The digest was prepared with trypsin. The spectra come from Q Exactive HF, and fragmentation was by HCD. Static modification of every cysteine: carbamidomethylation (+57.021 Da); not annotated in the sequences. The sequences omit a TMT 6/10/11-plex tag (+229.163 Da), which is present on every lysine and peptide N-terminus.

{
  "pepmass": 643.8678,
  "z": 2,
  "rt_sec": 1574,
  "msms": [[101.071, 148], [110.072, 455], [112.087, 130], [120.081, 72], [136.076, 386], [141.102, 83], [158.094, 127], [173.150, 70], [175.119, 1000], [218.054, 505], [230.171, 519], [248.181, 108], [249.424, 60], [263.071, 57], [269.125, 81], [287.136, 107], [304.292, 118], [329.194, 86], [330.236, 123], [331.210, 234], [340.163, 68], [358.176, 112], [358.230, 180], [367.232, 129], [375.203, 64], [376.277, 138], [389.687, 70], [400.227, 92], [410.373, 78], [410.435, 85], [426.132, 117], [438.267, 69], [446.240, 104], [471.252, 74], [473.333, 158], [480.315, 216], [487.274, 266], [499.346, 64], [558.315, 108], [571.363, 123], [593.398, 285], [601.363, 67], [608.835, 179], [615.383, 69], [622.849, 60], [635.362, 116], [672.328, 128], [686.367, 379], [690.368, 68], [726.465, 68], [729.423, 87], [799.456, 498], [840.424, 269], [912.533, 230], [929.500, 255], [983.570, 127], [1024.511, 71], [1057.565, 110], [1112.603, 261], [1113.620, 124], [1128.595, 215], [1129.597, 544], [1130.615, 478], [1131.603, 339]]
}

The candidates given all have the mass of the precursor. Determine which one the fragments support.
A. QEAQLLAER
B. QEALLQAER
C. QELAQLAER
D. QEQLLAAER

Selected: A, QEAQLLAER. b and y ion matches: 13 for A, 10 for B, 9 for C and 9 for D.

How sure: firm
Peak annotations: 175.12 is y1; 375.20 is y3; 601.36 is y5; 729.42 is y6; 929.50 is y8; 358.23 is b1; 487.27 is b2; 558.32 is b3; 686.37 is b4; 799.46 is b5; 912.53 is b6; 983.57 is b7; 1112.60 is b8; 158.09 is y1-NH3; 287.14 is y2-NH3; 358.18 is y3-NH3; 471.25 is y4-NH3; 330.24 is a1; 635.36 is precursor-NH3(2+); 101.07 is Imm-Q; 112.09 is Imm-R-NH3; 230.17 is tag ion